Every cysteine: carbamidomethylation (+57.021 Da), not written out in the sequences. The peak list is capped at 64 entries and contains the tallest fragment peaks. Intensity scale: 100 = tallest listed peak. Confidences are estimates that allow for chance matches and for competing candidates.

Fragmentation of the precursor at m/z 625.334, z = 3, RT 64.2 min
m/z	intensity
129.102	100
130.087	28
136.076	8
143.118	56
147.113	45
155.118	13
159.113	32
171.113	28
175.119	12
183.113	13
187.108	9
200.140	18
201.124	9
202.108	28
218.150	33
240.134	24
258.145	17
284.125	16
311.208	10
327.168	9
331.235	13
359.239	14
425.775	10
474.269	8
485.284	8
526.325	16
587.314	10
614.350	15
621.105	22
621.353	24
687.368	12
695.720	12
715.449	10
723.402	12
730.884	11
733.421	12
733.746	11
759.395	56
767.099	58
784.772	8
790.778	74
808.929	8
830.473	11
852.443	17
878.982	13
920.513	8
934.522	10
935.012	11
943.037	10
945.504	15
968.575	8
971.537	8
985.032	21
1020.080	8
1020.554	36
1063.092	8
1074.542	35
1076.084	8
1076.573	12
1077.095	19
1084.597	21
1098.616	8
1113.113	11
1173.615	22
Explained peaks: 143.118 a_2+ | 171.113 b_2+ | 175.119 y_1+ | 240.134 b_3-H2O+ | 258.145 b_3+ | 359.239 y_3+ | 474.269 y_4+ | 587.314 y_10++ | 687.368 y_12++ | 715.449 y_6+ | 730.884 y_13++ | 759.395 y_14++ | 808.929 y_15++ | 830.473 y_7+ | 852.443 y_16++ | 945.504 y_8+ | 1074.542 y_9+ | 1173.615 y_10+
Leading candidate: GLSVGSSLVEDDKLDLAR, 0.99
Modifications: none
Explained intensity: 29%
Backbone bonds with an ion: 13 of 17
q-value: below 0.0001
Protein: Phosphoglycerate kinase (PGK, D8LEV5)
Location: 320-337
Neutral mass: 1872.980 Da
Stretches of unproven order: G1-L2, S7-L8, K13-L14, L16-A17

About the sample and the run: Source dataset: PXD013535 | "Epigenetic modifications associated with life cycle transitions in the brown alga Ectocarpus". The sample was sourced from Ectocarpus siliculosus. Sample conditions: strain: Ec32; material: histones from isolated nuclei; extract: acid-extracted histones, SDS-PAGE gel band, protease digest. The digest was prepared with trypsin. Instrument: Q Exactive HF-X, HCD.